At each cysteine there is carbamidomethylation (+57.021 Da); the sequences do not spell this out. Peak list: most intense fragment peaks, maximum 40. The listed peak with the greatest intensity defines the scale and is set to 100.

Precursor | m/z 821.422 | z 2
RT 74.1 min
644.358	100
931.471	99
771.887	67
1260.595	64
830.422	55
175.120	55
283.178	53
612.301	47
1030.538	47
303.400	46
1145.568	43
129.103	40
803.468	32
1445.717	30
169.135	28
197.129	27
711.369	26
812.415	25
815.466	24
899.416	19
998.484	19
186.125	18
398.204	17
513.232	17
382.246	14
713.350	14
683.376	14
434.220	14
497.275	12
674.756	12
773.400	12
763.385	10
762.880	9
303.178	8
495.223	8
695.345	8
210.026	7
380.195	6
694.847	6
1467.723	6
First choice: VPGKDDVTGEPLMQR
Conf.: 99%
PTMs: none
Molecular formula: C69H116N20O24S
Monoisotopic mass: 1640.8192 Da
Explained intensity: 82%
Protein match: GTP:AMP phosphotransferase, mitochondrial (Ak3, Q9VGU6)
Taxon: Drosophila melanogaster
Measured neutral mass: 1640.829 Da
Order taken from the database: P11-L12
Explained peaks:
m/z 169.135: a2
m/z 175.120: y1
m/z 186.125: internal GK
m/z 197.129: b2
m/z 283.178: internal PGK
m/z 303.178: y2
m/z 382.246: b4
m/z 398.204: internal PGKD
m/z 434.220: y3
m/z 497.275: b5
m/z 513.232: internal PGKDD
m/z 612.301: b6
m/z 644.358: y5
m/z 683.376: a7
m/z 694.847: y12^2+
m/z 695.345: y12^2+ 13C
m/z 711.369: b7
m/z 762.880: y14-H2O^2+
m/z 763.385: y14-H2O^2+ 13C
m/z 771.887: y14^2+
m/z 773.400: y6
m/z 812.415: b8
m/z 830.422: y7
m/z 931.471: y8
m/z 998.484: b10
m/z 1030.538: y9
m/z 1145.568: y10
m/z 1260.595: y11
m/z 1445.717: y13
m/z 1467.723: b14

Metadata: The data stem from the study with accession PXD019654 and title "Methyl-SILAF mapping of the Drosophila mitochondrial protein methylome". The origin of the sample is Drosophila melanogaster. Digestion enzyme: trypsin. Fragmentation was carried out by HCD.